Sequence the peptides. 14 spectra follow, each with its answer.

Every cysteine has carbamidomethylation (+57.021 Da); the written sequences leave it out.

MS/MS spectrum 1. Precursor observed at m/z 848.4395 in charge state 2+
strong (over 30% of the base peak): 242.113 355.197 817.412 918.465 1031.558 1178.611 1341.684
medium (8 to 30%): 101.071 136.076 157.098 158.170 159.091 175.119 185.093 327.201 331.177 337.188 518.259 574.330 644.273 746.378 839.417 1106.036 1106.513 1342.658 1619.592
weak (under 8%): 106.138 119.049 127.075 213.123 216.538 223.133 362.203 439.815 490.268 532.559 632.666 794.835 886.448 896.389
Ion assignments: y1 (175.119), y5 (574.330), y7 (746.378), y8 (817.412), y9 (918.465), y10 (1031.558), y11 (1178.611), y12 (1341.684), b2 (185.093), b3 (242.113), b4 (355.197), b5 (518.259), b4-H2O (337.188), a2 (157.098), a4 (327.201), a5 (490.268), Q immonium (101.071), Y immonium (136.076)
Possible sequences:
1) SPGLYFLTAGDQGTLR: confident

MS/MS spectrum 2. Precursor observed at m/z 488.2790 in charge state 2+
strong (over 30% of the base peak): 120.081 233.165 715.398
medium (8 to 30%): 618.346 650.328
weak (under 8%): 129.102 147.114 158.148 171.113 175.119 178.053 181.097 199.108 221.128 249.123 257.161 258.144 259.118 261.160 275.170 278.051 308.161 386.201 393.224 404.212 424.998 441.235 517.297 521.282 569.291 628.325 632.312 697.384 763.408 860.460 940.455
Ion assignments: y1 (147.114), y2 (275.170), y3 (404.212), y4 (517.297), y5 (618.346), y6 (715.398), b2 (261.160), y1-H2O (129.102), y2-H2O (257.161), y2-NH3 (258.144), y3-H2O (386.201), y6-H2O (697.384), a2 (233.165), internal-PT-CO (171.113), internal-PT-H2O (181.097), internal-PT (199.108), internal-PTLE (441.235), internal-PTLEQ (569.291), F immonium (120.081)
Possible sequences:
1) FLPTLEQK: confident

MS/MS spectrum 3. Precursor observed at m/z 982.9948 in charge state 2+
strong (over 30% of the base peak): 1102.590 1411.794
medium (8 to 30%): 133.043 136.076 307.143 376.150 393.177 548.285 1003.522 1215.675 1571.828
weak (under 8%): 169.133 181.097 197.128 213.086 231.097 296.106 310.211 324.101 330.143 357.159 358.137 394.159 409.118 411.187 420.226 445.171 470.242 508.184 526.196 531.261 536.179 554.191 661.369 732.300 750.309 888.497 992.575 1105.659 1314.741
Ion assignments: y2 (307.143), y3 (420.226), y4 (548.285), y5 (661.369), y7 (888.497), y8 (1003.522), y9 (1102.590), y10 (1215.675), y11 (1314.741), y12 (1411.794), y13 (1571.828), b2 (231.097), b3 (394.159), b4 (554.191), b6 (750.309), y4-NH3 (531.261), b2-H2O (213.086), b3-H2O (376.150), b4-H2O (536.179), b6-H2O (732.300), a4 (526.196), internal-PV-CO (169.133), internal-PV (197.128), internal-YC-CO (296.106), internal-PVI (310.211), internal-YC (324.101), internal-CPV (357.159), internal-CPVI (470.242), C(cam) immonium (133.043), Y immonium (136.076)
Possible sequences:
1) ETYCPVIVDNLIQLCK: confident

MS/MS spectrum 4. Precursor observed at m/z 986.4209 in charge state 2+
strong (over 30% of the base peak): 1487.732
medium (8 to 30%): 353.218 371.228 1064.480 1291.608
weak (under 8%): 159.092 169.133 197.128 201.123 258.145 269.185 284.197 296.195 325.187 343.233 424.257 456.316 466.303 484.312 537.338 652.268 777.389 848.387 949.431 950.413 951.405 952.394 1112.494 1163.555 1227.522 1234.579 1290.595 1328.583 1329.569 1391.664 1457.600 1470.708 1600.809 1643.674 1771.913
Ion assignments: y4 (652.268), y6 (848.387), y7 (949.431), y8 (1112.494), y9 (1227.522), y10 (1328.583), y11 (1457.600), y13 (1643.674), W immonium (159.092)
Possible sequences:
1) AAWGEETDYTPVWCMR: probable

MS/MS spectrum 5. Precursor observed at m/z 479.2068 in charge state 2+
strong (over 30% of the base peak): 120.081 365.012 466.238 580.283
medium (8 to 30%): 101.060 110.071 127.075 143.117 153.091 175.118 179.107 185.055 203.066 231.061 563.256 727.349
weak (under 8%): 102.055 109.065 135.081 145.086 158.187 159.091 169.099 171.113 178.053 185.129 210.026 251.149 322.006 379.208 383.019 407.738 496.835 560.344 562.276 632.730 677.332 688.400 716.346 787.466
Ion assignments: y1 (175.118), y3 (379.208), y4 (466.238), y5 (580.283), y6 (727.349), b2 (231.061), y5-H2O (562.276), y5-NH3 (563.256), a2 (203.066), F immonium (120.081)
Possible sequences:
1) DDFNSGFR: confident

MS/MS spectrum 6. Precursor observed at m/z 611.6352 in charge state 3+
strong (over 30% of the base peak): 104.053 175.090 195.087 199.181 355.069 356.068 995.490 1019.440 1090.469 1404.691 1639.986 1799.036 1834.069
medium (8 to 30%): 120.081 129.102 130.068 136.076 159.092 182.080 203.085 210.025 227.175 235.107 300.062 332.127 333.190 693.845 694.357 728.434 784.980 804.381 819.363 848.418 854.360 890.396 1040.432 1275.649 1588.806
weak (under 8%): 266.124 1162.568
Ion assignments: y2 (333.190), y6 (804.381), y9 (1162.568), y10 (1275.649), y11 (1404.691), y13 (1588.806), y1-H2O (129.102), y11-H2O^2 (693.845), W immonium (159.092)
Possible sequences:
1) EDALELTEKLDQDWK: probable

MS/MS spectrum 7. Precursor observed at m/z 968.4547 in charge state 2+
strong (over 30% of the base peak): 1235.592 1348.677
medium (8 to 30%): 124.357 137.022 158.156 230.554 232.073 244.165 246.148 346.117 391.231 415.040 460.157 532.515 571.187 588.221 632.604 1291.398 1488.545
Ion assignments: y2 (244.165), y3 (391.231), y11 (1235.592), y12 (1348.677), b2 (232.073), b3 (346.117), b4 (460.157), b5 (588.221), b5-NH3 (571.187)
Possible sequences:
1) CANNQLGDVTALCQFPK: probable

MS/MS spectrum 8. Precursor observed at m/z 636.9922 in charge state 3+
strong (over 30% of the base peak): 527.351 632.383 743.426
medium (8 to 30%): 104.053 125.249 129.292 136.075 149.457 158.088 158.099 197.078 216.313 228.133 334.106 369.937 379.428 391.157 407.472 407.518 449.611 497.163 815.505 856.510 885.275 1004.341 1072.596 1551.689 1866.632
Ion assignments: y5 (527.351), y7 (743.426), y8 (856.510), y10 (1072.596), b3 (334.106), b4 (497.163), internal-LN (228.133), M immonium (104.053), Y immonium (136.075)
Possible sequences:
1) SDMYILNESLTDPAIVK: probable

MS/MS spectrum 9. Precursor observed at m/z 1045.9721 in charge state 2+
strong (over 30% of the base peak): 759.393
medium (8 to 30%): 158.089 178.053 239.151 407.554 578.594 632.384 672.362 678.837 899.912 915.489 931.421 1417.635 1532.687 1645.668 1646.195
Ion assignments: y6 (672.362), y7 (759.393), y9 (915.489), y13 (1417.635), y1-NH3 (158.089)
Possible sequences:
1) SIEGTADDEEEGVSPDTAIR: probable

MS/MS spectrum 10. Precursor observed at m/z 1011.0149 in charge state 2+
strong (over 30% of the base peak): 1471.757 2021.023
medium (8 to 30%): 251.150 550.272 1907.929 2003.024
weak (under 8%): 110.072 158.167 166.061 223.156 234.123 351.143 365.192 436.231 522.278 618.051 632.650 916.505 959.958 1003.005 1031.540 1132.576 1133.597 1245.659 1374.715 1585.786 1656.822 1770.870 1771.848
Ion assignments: y8 (916.505), y9 (1031.540), y10 (1132.576), y11 (1245.659), y12 (1374.715), y13 (1471.757), y14 (1585.786), y15 (1656.822), y16 (1770.870), y17 (1907.929), b2 (251.150), b3 (365.192), b4 (436.231), b5 (550.272), a2 (223.156), a5 (522.278), parent (2021.023), H immonium (110.072)
Possible sequences:
1) IHNANPELTDGQIQAMLR: confident

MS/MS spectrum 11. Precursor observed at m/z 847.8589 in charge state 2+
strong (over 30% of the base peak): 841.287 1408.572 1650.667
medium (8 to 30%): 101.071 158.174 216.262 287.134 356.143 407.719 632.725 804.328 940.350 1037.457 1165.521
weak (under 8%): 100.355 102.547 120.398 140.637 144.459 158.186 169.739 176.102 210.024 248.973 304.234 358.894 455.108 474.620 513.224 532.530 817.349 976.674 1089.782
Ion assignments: y7 (841.287), y8 (940.350), y12 (1408.572), b3 (287.134), b5 (513.224), internal-PEE (356.143), Q immonium (101.071)
Possible sequences:
1) TGQPEELVSCSDCGR: probable

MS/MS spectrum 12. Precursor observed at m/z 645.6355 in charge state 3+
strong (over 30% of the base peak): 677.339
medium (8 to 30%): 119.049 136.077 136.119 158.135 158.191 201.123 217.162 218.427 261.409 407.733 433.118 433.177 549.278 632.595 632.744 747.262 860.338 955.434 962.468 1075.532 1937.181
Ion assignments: y4 (549.278), y5 (677.339), y8 (962.468), b7 (747.262), b8 (860.338)
Possible sequences:
1) SPAESCDLLGDIQTCIR: probable

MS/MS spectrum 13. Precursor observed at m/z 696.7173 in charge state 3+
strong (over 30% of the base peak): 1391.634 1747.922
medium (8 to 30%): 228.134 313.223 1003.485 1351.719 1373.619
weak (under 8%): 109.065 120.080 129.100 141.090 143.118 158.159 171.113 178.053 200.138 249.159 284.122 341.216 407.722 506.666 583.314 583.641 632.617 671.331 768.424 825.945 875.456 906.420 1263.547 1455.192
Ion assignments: y12 (1351.719), y14^2 (768.424), y15^2 (825.945), y16 (1747.922), b2 (171.113), b3 (228.134), b4 (341.216), a2 (143.118), a3 (200.138), a4 (313.223), internal-PDA (284.122)
Possible sequences:
1) LGGIPDALPTVAAPRPVCQR: probable

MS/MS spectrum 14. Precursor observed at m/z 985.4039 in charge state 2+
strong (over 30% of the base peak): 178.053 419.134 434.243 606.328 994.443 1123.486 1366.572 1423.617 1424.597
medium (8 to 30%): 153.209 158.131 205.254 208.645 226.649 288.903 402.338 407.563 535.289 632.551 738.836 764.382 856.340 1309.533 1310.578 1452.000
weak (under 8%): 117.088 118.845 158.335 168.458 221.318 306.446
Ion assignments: y4 (434.243), y5 (535.289), y6 (606.328), y8 (764.382), y10 (994.443), y11 (1123.486), y13 (1366.572), y14 (1423.617), y16^2 (856.340), b4 (419.134)
Possible sequences:
1) GSNCQGGWEDDSAATGMVK: confident

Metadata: Sample origin: Homo sapiens. The peptides result from digestion with trypsin. Acquisition was done on Q Exactive. Fragments with a clear isotope pattern were recalculated as singly charged ions.